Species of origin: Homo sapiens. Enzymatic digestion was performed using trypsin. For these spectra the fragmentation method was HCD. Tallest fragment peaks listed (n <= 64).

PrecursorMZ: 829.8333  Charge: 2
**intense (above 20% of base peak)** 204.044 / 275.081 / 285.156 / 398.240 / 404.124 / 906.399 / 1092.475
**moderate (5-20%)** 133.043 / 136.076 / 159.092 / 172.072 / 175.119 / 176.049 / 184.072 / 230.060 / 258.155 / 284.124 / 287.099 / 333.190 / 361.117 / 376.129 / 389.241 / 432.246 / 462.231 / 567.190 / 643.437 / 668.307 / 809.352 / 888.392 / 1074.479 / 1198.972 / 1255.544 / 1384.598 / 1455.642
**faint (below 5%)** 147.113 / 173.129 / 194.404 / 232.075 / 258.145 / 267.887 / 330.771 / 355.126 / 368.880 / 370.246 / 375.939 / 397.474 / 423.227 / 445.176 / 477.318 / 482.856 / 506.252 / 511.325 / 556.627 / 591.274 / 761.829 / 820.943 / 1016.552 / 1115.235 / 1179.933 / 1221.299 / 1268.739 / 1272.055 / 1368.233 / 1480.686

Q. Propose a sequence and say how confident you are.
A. (carb)-C(cam)AEYWPSMEEGTR
Probability: 0.99
Close rivals: none close

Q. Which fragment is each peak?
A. 133.043 immonium C(cam) | 136.076 immonium Y | 159.092 immonium W | 175.119 y1 | 176.049 a1 | 204.044 b1 | 258.155 y2-H2O | 275.081 b2 | 333.190 y3 | 376.129 a3 | 404.124 b3 | 445.176 internal-PSME | 462.231 y4 | 567.190 b4 | 591.274 y5 | 809.352 y7 | 888.392 y8-H2O | 906.399 y8 | 1074.479 y9-H2O | 1092.475 y9 | 1255.544 y10 | 1384.598 y11

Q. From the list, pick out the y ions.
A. y1, y3, y4, y5, y7, y8, y9, y10 and y11.

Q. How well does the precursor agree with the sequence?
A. The m/z should be 829.8323 in theory, so the error is +1.2 ppm.

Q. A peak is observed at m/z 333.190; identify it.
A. At m/z 333.190: y3, corresponding to the last 3 residues (GTR), charge 1+.